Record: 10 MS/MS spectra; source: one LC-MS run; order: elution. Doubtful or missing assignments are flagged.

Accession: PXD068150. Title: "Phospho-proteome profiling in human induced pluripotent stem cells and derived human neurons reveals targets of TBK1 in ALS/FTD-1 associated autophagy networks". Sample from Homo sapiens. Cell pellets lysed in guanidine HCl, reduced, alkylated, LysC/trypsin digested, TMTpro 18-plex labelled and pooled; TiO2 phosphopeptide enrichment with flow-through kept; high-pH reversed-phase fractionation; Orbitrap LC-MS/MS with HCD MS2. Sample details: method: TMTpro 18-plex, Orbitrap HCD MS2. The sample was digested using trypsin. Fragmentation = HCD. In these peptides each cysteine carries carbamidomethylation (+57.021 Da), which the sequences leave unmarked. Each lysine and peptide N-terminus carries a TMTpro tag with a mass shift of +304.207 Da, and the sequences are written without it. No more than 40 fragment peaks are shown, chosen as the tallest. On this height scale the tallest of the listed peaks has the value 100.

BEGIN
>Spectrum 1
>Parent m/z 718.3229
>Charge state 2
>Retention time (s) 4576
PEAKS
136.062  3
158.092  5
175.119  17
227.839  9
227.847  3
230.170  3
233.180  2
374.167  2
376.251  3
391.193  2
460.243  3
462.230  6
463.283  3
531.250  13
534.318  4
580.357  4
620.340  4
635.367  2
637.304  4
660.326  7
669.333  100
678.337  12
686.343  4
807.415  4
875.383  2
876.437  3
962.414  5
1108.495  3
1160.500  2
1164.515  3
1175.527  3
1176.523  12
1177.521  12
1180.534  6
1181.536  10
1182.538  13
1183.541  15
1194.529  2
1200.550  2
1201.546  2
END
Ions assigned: 669.33 -> prec-H3PO4 2+ | 175.12 -> y1 | 531.25 -> y5-H3PO4 | 462.23 -> y4 | 158.09 -> y1-NH3 | 962.41 -> y10-H3PO4 | 534.32 -> b3 | 807.42 -> b6 | 376.25 -> b1 | 876.44 -> b7-H3PO4 | 463.28 -> b2 | 635.37 -> b4 | 374.17 -> y3-NH3 | 875.38 -> y9-H3PO4 | 391.19 -> y3
Plausible peptides:
1) ASATGDS(+79.97)ASER (confident)
Calculated mass: 1434.6313 Da
Matched intensity: 54%
Backbone bonds with an ion: 8 of 10
Source protein: Probable ATP-dependent RNA helicase DDX17 (DDX17, Q92841)
Organism: Homo sapiens

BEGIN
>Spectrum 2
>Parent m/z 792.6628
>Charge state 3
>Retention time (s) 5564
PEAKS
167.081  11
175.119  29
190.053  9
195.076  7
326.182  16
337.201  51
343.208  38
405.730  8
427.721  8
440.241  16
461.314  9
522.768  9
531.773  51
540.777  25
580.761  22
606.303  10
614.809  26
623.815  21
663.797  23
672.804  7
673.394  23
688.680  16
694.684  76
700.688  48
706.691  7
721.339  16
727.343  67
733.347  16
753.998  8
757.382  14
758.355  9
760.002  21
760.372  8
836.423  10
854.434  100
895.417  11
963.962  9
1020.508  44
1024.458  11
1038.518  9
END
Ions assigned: 854.43 -> y8 | 337.20 -> b3 2+ | 1020.51 -> y10-H3PO4 | 343.21 -> y3 | 175.12 -> y1 | 673.39 -> b3 | 580.76 -> b8-H3PO4 2+ | 760.00 -> prec-H3PO4 3+ | 440.24 -> b5-H3PO4 2+ | 326.18 -> y3-NH3 | 757.38 -> y7 | 836.42 -> y8-H2O | 461.31 -> b1 | 427.72 -> y8 2+ | 405.73 -> b4 2+
Plausible peptides:
1) RPDHS(+79.97)GGS(+79.97)PS(+79.97)PPTSEPAR (confident)
Calculated mass: 2374.9670 Da
Matched intensity: 45%
Backbone bonds with an ion: 7 of 17
Source protein: Smad nuclear-interacting protein 1 (SNIP1, Q8TAD8)
Organism: Homo sapiens

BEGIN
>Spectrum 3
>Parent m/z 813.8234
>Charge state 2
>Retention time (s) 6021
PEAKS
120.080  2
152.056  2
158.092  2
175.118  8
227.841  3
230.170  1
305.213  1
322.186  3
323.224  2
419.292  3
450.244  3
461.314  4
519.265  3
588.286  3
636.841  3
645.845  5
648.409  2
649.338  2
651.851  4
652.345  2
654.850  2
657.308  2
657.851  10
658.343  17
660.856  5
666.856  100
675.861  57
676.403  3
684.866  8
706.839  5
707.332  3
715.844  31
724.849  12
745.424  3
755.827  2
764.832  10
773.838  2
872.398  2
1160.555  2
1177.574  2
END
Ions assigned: 764.83 -> prec-H3PO4 2+ | 175.12 -> y1 | 461.31 -> b1 | 519.27 -> y4-H3PO4 | 322.19 -> y2 | 450.24 -> y3 | 745.42 -> b4-H3PO4 | 676.40 -> b3 | 120.08 -> imm F | 158.09 -> y1-NH3 | 648.41 -> a3 | 305.21 -> intact tag
Plausible peptides:
1) RSQS(+79.97)S(+79.97)S(+79.97)QFR (probable)
Calculated mass: 1625.6326 Da
Matched intensity: 13%
Backbone bonds with an ion: 5 of 8
Source protein: Serine/threonine-protein phosphatase 2A 56 kDa regulatory subunit epsilon isoform (PPP2R5E, Q16537)
Organism: Homo sapiens

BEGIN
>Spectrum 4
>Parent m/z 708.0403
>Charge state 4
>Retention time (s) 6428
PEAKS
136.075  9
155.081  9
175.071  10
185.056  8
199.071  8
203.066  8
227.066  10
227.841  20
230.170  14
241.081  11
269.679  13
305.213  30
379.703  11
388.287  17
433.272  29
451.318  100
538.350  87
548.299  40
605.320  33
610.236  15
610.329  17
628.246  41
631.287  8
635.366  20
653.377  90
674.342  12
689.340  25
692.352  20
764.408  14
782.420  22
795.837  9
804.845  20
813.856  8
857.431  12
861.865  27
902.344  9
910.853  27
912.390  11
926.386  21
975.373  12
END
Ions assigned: 451.32 -> y1 | 653.38 -> y3 | 538.35 -> y2 | 548.30 -> b2 | 605.32 -> b3 | 305.21 -> intact tag | 433.27 -> b1 | 910.85 -> b13-H3PO4 2+ | 782.42 -> y4 | 804.85 -> y10-H2O 2+ | 635.37 -> y3-H2O | 764.41 -> y4-H2O | 269.68 -> y2 2+ | 975.37 -> b14-H3PO4 2+ | 674.34 -> b4-H3PO4 | 175.07 -> internal DS-CO | 136.08 -> imm Y | 203.07 -> internal DS | 813.86 -> y10 2+ | 631.29 -> b9-H3PO4 2+ | 185.06 -> internal DS-H2O
Plausible peptides:
1) QN(+0.98)GS(+79.97)NDSDRY(+79.97)SDNEEDSK (likely)

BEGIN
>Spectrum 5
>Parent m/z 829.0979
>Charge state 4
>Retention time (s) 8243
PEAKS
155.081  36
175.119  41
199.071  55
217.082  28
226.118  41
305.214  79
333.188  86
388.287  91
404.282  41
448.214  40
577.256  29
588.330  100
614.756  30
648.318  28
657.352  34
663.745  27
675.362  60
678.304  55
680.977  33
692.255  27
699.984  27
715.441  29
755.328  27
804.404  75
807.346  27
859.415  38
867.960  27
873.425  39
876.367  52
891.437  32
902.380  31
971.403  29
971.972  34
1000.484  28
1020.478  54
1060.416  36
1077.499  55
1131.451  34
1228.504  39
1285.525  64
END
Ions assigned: 588.33 -> b3-H3PO4 | 333.19 -> y3 | 305.21 -> intact tag | 804.40 -> b5-H3PO4 | 675.36 -> b4-H3PO4 | 678.30 -> y6 | 199.07 -> internal SE-H2O | 1077.50 -> b8-H3PO4 | 1020.48 -> b7-H3PO4 | 876.37 -> y8-H3PO4 | 175.12 -> y1 | 404.28 -> b1 | 226.12 -> internal PQ | 448.21 -> y4 | 155.08 -> internal GP | 891.44 -> b6-H3PO4 | 902.38 -> b5 | 715.44 -> internal GPQK | 971.40 -> b6-H2O | 577.26 -> y5 | 217.08 -> internal SE | 755.33 -> b4-H2O | 663.75 -> y12-H3PO4 2+ | 867.96 -> b11-H3PO4 2+ | 692.26 -> y13-H3PO4 2+ | 807.35 -> y7
Plausible peptides:
1) VS(+79.97)DSESEGPQKGPAS(+79.97)DS(+79.97)ETEDASR (probable)
Calculated mass: 3312.3606 Da
Matched intensity: 68%
Backbone bonds with an ion: 8 of 23
Source protein: Protein IWS1 homolog (IWS1, Q96ST2)
Organism: Homo sapiens

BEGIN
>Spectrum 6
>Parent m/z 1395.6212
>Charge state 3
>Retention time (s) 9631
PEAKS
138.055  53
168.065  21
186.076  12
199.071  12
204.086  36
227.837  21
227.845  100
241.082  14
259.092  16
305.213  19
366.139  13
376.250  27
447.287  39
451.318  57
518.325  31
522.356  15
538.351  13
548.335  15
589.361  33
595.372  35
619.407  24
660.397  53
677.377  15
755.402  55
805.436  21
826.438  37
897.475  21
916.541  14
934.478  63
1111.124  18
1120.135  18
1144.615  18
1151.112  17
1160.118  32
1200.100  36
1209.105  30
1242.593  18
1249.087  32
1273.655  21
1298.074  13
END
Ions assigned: 934.48 -> b6 | 451.32 -> y1 | 755.40 -> y4 | 447.29 -> b2 | 826.44 -> y5 | 595.37 -> y3 | 376.25 -> b1 | 805.44 -> b5 | 1273.66 -> b9 | 897.48 -> y6 | 305.21 -> intact tag | 1242.59 -> y9 | 1144.62 -> b8 | 548.34 -> b3 | 677.38 -> b4 | 538.35 -> y2
Plausible peptides:
1) AATEQEPLEGT(+79.97)EQTLDAEEEQEESEEAACGSK at M+1 (possible)
2) AATEQEPLEGTEQT(+79.97)LDAEEEQEESEEAACGSK at M+1 (unlikely)
Localization is not certain.
Source protein: Activator of basal transcription 1 (ABT1, Q9ULW3)
Organism: Homo sapiens

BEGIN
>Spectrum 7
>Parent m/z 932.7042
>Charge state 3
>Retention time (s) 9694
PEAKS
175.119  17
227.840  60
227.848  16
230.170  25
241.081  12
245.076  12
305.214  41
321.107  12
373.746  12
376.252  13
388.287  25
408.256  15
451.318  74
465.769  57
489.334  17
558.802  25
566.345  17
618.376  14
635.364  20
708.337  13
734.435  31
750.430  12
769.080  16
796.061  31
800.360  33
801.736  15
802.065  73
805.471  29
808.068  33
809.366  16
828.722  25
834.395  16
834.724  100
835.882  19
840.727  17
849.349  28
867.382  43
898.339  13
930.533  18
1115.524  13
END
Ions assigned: 451.32 -> y1 | 465.77 -> b6-H3PO4 2+ | 305.21 -> intact tag | 734.44 -> y4-H3PO4 | 805.47 -> y5-H3PO4 | 558.80 -> b8-H3PO4 2+ | 635.36 -> y3-H3PO4 | 930.53 -> b6-H3PO4 | 566.35 -> y2 | 408.26 -> b5-H3PO4 2+ | 898.34 -> b13-H3PO4 2+ | 373.75 -> b4 2+
Plausible peptides:
1) SRVVS(+79.97)DADDS(+79.97)DS(+79.97)DAVS(+79.97)DK (probable)
2) S(+79.97)RVVSDADDS(+79.97)DS(+79.97)DAVS(+79.97)DK (unlikely)
Localization is not certain.
Calculated mass: 2795.0875 Da
Matched intensity: 33%
Backbone bonds with an ion: 3 of 17
Source protein: Protein IWS1 homolog (IWS1, Q96ST2)
Organism: Homo sapiens

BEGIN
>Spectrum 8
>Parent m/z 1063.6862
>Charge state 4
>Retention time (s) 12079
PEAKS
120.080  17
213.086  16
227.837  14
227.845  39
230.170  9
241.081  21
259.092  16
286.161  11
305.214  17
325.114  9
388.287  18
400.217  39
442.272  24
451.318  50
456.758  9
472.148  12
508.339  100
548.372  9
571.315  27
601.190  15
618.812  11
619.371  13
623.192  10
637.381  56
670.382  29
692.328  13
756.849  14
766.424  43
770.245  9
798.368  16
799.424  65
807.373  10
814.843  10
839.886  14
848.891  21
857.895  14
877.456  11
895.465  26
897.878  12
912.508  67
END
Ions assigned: 508.34 -> y2 | 912.51 -> b5 | 799.42 -> b4 | 637.38 -> y3 | 451.32 -> y1 | 766.42 -> y4 | 400.22 -> b4 2+ | 670.38 -> b3 | 571.32 -> b2 | 895.47 -> y5 | 442.27 -> b1 | 241.08 -> internal EE-H2O | 120.08 -> imm F | 305.21 -> intact tag | 259.09 -> internal EE | 619.37 -> y3-H2O | 286.16 -> b2 2+ | 877.46 -> y5-H2O | 814.84 -> b11 2+ | 456.76 -> b5 2+
Plausible peptides:
1) HEVEITS(+79.97)DGM(+15.99)ETTFIDS(+79.97)VEDS(+79.97)ESEEEEEGK (unlikely)
2) HEVEITS(+79.97)DGM(+15.99)ETTFIDSVEDS(+79.97)ES(+79.97)EEEEEGK (unlikely)
3) HEVEITS(+79.97)DGM(+15.99)ETTFIDS(+79.97)VEDSES(+79.97)EEEEEGK (unlikely)
4) HEVEITS(+79.97)DGM(+15.99)ETT(+79.97)FIDS(+79.97)VEDSESEEEEEGK (unlikely)
Localization is not certain.

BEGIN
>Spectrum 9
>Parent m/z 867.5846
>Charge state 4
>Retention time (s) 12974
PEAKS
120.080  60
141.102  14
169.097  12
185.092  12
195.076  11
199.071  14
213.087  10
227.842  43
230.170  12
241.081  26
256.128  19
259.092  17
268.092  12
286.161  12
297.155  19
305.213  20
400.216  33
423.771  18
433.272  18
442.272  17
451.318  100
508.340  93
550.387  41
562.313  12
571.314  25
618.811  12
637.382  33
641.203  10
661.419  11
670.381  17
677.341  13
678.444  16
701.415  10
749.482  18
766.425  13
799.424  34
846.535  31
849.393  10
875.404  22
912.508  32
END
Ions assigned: 451.32 -> y1 | 550.39 -> y2 | 846.54 -> y5 | 875.40 -> b5-H3PO4 | 305.21 -> intact tag | 297.16 -> internal PAQ | 423.77 -> y5 2+ | 433.27 -> b1 | 749.48 -> y4 | 678.44 -> y3 | 677.34 -> b3 | 562.31 -> b2 | 661.42 -> y3-NH3
Plausible peptides:
1) QEDS(+79.97)ES(+79.97)S(+79.97)EEESDSEEAAAS(+79.97)PAQVK (unlikely)
2) QEDS(+79.97)ESS(+79.97)EEES(+79.97)DSEEAAAS(+79.97)PAQVK (unlikely)
3) QEDS(+79.97)ESS(+79.97)EEESDS(+79.97)EEAAAS(+79.97)PAQVK (unlikely)
4) QEDS(+79.97)ES(+79.97)SEEES(+79.97)DSEEAAAS(+79.97)PAQVK (unlikely)
Localization is not certain.

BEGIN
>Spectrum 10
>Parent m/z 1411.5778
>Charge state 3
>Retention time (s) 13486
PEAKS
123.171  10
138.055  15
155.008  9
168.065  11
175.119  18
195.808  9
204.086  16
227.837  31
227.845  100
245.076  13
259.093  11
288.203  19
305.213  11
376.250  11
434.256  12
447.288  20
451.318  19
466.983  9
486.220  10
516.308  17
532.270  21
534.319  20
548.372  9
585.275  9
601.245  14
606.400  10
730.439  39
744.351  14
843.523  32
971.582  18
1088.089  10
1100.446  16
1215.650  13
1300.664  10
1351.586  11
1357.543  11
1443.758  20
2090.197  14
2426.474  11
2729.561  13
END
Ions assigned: 730.44 -> b5 | 843.52 -> b6 | 532.27 -> y4 | 534.32 -> b3 | 447.29 -> b2 | 1443.76 -> b11 | 288.20 -> y2 | 971.58 -> b7 | 175.12 -> y1 | 516.31 -> b3-H2O | 744.35 -> y6-H3PO4 | 1215.65 -> b9 | 305.21 -> intact tag | 376.25 -> b1 | 486.22 -> internal LQED
Plausible peptides:
1) AASPVLQEDIDIEGVQS(+79.97)EGQDNGAEDS(+79.97)GDT(+79.97)EDELR (likely)